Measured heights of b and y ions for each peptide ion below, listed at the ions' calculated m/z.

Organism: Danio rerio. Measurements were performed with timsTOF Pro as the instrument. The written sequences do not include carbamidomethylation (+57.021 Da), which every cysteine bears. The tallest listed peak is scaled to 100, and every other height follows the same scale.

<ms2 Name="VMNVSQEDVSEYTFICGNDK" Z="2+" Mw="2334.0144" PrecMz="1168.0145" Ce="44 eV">
<moz>262.14 345.16 376.18 433.20 444.23 531.26 593.23 659.32 706.32 788.36 853.39 903.39 954.43 1002.46 1089.49 1117.50 1218.53 1246.54 1333.57 1381.59 1482.64</moz>
<I>39 49 30 64 88 37 100 50 30 44 23 8 37 20 37 10 9 21 42 13 39</I>
<ion>"y2" "b3" "y3" "y4" "b4" "b5" "y5" "b6" "y6" "b7" "y7" "b8" "y8" "b9" "b10" "y9" "b11" "y10" "y11" "b12" "b13"</ion>
</ms2>

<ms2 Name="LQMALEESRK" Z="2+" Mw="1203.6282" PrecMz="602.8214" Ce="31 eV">
<moz>242.15 390.25 519.29 557.31 648.33 686.35 761.42 832.45 963.49 1058.53 1091.55</moz>
<I>66 54 44 16 100 71 66 79 13 16 73</I>
<ion>"b2" "y3" "y4" "b5" "y5" "b6" "y6" "y7" "y8" "b9" "y9"</ion>
</ms2>

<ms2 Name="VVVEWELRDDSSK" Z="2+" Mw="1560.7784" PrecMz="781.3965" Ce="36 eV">
<moz>199.14 234.14 298.21 321.18 427.26 436.20 551.23 707.33 742.38 820.42 855.46 949.46 1011.56 1126.59 1135.54 1241.62 1264.58 1328.65 1363.65 1415.68</moz>
<I>15 100 43 53 52 12 63 73 24 10 66 48 10 10 28 28 52 10 55 12</I>
<ion>"b2" "y2" "b3" "y3" "b4" "y4" "y5" "y6" "b6" "y7" "b7" "y8" "b8" "b9" "y9" "b10" "y10" "b11" "y11" "b12"</ion>
</ms2>

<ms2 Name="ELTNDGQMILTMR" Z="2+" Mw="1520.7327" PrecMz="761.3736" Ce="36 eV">
<moz>243.13 306.16 407.21 520.29 573.25 630.27 633.38 758.33 764.42 889.37 892.47 949.50 1064.52</moz>
<I>47 55 22 100 20 9 13 11 47 31 11 36 19</I>
<ion>"b2" "y2" "y3" "y4" "b5" "b6" "y5" "b7" "y6" "b8" "y7" "y8" "y9"</ion>
</ms2>

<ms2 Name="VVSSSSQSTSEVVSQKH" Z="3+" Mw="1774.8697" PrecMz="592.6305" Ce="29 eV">
<moz>286.18 412.23 457.24 499.26 598.33 615.31 658.83 675.33 697.40 702.34 745.86 762.36 789.37 826.44 838.91 913.47 1014.52 1229.61</moz>
<I>16 29 32 16 23 60 32 64 13 77 55 61 100 36 47 26 12 13</I>
<ion>"b3" "y3" "y8++" "y4" "y5" "y11++" "y12++" "b7" "y6" "y13++" "y14++" "b8" "y15++" "y7" "y16++" "y8" "y9" "y11"</ion>
</ms2>

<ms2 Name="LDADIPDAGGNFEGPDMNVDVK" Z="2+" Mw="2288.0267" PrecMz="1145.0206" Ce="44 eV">
<moz>229.12 361.21 415.18 460.28 528.27 574.32 625.32 705.36 740.35 811.38 868.40 917.44 925.43 974.46 1039.47 1103.50 1186.54 1250.57 1315.58 1372.60 1478.66 1549.70</moz>
<I>23 43 59 40 100 9 17 48 41 10 28 8 11 23 20 24 18 8 23 19 18 8</I>
<ion>"b2" "y3" "b4" "y4" "b5" "y5" "b6" "y6" "b7" "b8" "b9" "y8" "b10" "y9" "b11" "y10" "b12" "y11" "b13" "b14" "y14" "y15"</ion>
</ms2>

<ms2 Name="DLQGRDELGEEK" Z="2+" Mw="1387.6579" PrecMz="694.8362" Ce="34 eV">
<moz>229.12 276.16 357.18 405.20 414.20 462.22 570.30 575.30 685.33 704.35 814.37 819.37 927.45 975.47 984.47 1113.52 1160.55 1242.56</moz>
<I>21 100 63 35 97 83 33 76 29 41 68 67 57 14 41 49 83 17</I>
<ion>"b2" "y2" "b3" "y3" "b4" "y4" "b5" "y5" "b6" "y6" "b7" "y7" "b8" "y8" "b9" "b10" "y10" "b11"</ion>
</ms2>